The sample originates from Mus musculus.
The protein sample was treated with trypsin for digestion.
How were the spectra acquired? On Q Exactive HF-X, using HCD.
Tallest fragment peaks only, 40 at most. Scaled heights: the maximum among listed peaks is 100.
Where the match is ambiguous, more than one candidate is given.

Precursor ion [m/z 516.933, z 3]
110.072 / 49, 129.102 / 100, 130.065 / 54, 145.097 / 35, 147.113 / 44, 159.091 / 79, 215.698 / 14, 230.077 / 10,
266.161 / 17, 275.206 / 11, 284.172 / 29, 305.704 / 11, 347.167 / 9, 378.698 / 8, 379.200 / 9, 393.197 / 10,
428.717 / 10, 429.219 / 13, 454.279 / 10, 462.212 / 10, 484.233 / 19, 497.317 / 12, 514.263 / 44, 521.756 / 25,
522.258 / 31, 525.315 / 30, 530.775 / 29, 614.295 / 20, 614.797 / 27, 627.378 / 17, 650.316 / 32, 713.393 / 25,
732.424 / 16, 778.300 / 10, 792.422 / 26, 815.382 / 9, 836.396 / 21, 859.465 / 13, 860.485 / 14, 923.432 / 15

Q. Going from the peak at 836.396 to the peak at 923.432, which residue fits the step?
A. With a residue mass of 87.032, serine (S) matches the gap of 87.036.

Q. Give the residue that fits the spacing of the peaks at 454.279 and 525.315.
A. Gap of 71.036 observed, consistent with residue mass 71.037 for alanine (A).

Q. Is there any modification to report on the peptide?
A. No modification to report.

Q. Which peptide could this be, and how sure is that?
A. RPLSATSWEDMKK
Chance of being right: 99%

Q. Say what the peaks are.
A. 147.113 y1+, 275.206 y2+, 650.316 y5+, 836.396 y6+, 923.432 y7+, 462.212 y7++, 454.279 b4+, 525.315 b5+, 713.393 b7+, 129.102 y1-H2O+, 497.317 a5+, 159.091 imm(W)

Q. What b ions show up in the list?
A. b4, b5 and b7.

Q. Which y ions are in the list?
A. y1, y2, y5, y6 and y7.